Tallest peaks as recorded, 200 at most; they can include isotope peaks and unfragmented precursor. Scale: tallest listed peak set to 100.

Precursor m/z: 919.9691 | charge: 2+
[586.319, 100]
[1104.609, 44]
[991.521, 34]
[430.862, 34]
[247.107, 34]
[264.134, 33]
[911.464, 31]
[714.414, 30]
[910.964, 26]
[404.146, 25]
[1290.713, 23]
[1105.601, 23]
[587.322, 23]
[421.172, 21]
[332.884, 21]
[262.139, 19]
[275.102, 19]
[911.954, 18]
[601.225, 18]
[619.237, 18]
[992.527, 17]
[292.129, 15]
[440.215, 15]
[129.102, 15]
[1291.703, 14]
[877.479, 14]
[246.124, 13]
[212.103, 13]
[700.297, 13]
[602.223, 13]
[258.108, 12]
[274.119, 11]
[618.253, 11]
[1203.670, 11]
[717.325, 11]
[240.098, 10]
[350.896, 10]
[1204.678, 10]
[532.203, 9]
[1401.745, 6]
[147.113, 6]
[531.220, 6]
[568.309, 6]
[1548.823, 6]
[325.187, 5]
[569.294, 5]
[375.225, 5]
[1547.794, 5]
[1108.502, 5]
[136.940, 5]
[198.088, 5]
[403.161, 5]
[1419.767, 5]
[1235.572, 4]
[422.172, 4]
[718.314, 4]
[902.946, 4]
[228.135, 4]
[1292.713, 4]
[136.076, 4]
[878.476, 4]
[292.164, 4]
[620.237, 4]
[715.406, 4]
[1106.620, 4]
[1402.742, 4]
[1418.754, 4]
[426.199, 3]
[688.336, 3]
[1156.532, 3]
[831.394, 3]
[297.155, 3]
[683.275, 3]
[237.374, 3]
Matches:
  QYEQSVINYKPNIDK [very high]
Modifications: none; Molecular formula: C82H127N21O27; Share of listed intensity explained: 73%; Residues the ladder does not order: Q1-Y2, P11-N12
Assigned peaks: 586.319 (y5) | 1104.609 (y9) | 991.521 (y8) | 264.134 (a2) | 911.464 (precursor-NH3++) | 714.414 (y6) | 910.964 (precursor-H2O++) | 404.146 (b3-NH3) | 1290.713 (y11) | 587.322 (y5 iso1) | 421.172 (b3) | 262.139 (y2) | 275.102 (b2-NH3) | 619.237 (b5-NH3) | 992.527 (y8 iso1) | 292.129 (b2) | 440.215 (internal PNID) | 129.102 (y1-H2O) | 877.479 (y7) | 212.103 (internal PN) | 258.108 (internal EQ) | 274.119 (b2-H2O) | 618.253 (b5-H2O) | 1203.670 (y10) | 717.325 (b6-H2O) | 240.098 (internal EQ-H2O) | 1204.678 (y10 iso1) | 532.203 (b4-NH3) | 1401.745 (y12-NH3) | 147.113 (y1) | 531.220 (b4-H2O) | 568.309 (y5-H2O) | 325.187 (internal PNI) | 569.294 (y5-NH3) | 375.225 (y3) | 1547.794 (y13) | 1108.502 (b9-NH3) | 403.161 (b3-H2O) | 1419.767 (y12 iso1) | 422.172 (b3 iso1) | 228.135 (internal IN) | 136.076 (imm(Y)) | 878.476 (y7 iso1) | 292.164 (internal YK) | 620.237 (b5-NH3 iso1) | 1402.742 (y12-NH3 iso1) | 1418.754 (y12) | 831.394 (b7-NH3)

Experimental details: The sample material stems from Xenopus laevis. The enzyme used for digestion was trypsin. The spectra were recorded on Q Exactive Plus.